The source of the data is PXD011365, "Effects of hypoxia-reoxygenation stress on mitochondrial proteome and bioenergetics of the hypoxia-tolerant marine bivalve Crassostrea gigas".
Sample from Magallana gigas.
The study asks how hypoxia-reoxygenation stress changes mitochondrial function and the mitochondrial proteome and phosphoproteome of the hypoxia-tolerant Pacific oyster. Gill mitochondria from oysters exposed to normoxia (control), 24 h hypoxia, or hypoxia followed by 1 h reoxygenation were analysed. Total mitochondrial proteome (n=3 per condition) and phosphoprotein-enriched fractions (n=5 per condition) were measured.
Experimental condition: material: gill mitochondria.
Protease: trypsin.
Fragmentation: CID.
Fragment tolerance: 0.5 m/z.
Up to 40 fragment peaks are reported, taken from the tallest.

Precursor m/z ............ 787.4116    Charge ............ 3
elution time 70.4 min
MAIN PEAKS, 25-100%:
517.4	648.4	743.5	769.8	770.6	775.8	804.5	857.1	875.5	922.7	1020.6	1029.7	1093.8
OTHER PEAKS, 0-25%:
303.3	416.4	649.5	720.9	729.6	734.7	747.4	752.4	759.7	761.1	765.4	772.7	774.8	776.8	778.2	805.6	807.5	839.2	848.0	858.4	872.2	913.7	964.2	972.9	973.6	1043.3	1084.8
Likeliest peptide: AKVIESTDELGNDLAGVMTLQR (prob. 90%)
Modified residues: none; Elemental formula: C99H170N28O36S; Precursor mass error: +3.2 ppm; Bond coverage: 9 of 21; Stretches of unproven order: A1-E9, L10-L14
Fragment matches: 303.3 y2, 416.4 y3, 517.4 y4, 648.4 y5, 649.5 y5+i, 734.7 b14-H2O^2, 743.5 b14^2, 747.4 y6, 804.5 y7, 805.6 y7+i, 807.5 b16^2 or y15-H2O^2, 848.0 b17-H2O^2, 857.1 b17^2, 875.5 y8, 913.7 b18-H2O^2, 922.7 b18^2, 964.2 b19-H2O^2, 972.9 b19^2, 973.6 b9, 1020.6 b20-H2O^2, 1029.7 b20^2, 1084.8 b21-H2O^2, 1093.8 b21^2